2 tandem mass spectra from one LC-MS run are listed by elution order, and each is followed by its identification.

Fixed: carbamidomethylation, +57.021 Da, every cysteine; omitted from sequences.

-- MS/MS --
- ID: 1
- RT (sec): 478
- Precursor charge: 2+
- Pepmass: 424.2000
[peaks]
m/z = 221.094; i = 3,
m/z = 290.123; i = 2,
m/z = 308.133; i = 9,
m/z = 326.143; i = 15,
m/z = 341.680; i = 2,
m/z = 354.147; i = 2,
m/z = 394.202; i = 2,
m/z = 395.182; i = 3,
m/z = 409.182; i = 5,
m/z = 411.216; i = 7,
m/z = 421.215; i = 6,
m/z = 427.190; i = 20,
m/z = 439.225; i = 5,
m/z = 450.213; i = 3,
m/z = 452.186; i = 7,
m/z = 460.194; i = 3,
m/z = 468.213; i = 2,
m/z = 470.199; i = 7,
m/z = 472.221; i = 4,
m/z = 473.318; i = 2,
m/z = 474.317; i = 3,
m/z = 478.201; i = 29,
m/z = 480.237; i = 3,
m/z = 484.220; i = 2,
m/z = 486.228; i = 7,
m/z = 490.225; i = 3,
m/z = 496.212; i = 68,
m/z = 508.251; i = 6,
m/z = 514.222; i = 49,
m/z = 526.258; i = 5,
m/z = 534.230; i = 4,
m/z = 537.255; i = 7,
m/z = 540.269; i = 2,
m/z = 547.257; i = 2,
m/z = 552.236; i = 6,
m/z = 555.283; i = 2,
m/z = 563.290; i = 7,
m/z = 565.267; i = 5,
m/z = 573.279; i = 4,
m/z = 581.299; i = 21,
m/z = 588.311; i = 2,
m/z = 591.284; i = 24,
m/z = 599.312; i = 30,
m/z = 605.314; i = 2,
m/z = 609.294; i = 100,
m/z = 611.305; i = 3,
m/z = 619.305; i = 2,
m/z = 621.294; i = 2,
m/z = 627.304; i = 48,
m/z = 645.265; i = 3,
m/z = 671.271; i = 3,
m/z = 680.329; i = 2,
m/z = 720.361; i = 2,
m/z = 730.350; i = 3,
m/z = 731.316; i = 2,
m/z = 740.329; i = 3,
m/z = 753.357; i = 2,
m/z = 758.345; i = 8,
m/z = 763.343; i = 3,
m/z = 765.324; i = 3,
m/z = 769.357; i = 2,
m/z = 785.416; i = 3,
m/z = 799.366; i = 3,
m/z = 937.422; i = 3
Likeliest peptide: TSHTSIMA (fairly high)
Monoisotopic mass: 846.3906 Da; Explained intensity: 62%; Cleavages seen: 5 of 7
Ion assignments:
* 221.094 = y2
* 308.133 = b3-H2O
* 326.143 = b3
* 409.182 = b4-H2O
* 427.190 = b4
* 439.225 = internal HTSI
* 486.228 = a5
* 496.212 = b5-H2O
* 514.222 = b5
* 599.312 = a6
* 609.294 = b6-H2O
* 627.304 = b6
* 730.350 = a7
* 740.329 = b7-H2O
* 758.345 = b7

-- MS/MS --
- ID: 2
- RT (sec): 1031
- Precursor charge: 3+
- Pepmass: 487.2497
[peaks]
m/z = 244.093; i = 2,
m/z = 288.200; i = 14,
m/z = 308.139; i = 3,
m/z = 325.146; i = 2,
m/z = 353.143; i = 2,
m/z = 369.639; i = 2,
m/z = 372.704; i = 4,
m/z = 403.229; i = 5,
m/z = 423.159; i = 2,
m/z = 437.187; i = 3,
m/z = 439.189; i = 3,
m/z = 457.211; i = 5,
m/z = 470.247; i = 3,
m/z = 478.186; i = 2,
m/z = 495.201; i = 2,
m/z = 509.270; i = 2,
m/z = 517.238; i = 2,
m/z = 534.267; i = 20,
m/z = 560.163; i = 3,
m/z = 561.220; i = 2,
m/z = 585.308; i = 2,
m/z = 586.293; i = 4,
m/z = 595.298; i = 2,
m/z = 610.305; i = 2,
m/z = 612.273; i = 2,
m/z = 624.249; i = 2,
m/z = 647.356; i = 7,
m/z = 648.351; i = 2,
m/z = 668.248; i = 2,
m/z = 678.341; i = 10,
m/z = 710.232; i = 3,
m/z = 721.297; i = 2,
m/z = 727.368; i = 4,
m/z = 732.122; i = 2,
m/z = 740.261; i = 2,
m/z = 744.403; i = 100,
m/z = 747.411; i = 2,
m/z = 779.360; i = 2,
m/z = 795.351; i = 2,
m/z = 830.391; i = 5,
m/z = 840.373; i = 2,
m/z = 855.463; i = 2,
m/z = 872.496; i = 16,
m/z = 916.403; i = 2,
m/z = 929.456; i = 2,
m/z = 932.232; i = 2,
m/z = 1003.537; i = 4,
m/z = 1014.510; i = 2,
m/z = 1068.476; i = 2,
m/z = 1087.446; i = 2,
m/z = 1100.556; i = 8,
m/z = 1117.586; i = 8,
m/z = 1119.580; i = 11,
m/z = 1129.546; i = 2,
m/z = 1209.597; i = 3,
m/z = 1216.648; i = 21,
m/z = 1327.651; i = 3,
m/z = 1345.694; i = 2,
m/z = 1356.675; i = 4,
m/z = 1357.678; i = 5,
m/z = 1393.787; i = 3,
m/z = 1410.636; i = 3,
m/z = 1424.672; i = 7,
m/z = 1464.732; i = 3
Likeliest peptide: NEVNMKPIMDLR (high)
Monoisotopic mass: 1458.7323 Da; Explained intensity: 64%; Cleavages seen: 10 of 11
Ion assignments:
* 244.093 = b2
* 288.200 = y2
* 325.146 = b3-H2O
* 372.704 = y6++
* 403.229 = y3
* 439.189 = b4-H2O
* 457.211 = b4
* 517.238 = y4-NH3
* 534.267 = y4
* 647.356 = y5
* 727.368 = y6-NH3
* 744.403 = y6
* 855.463 = y7-NH3
* 872.496 = y7
* 1003.537 = y8
* 1100.556 = y9-NH3
* 1117.586 = y9
* 1216.648 = y10
* 1345.694 = y11

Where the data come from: enzyme=trypsin. Mass spectrometer used: timsTOF Pro.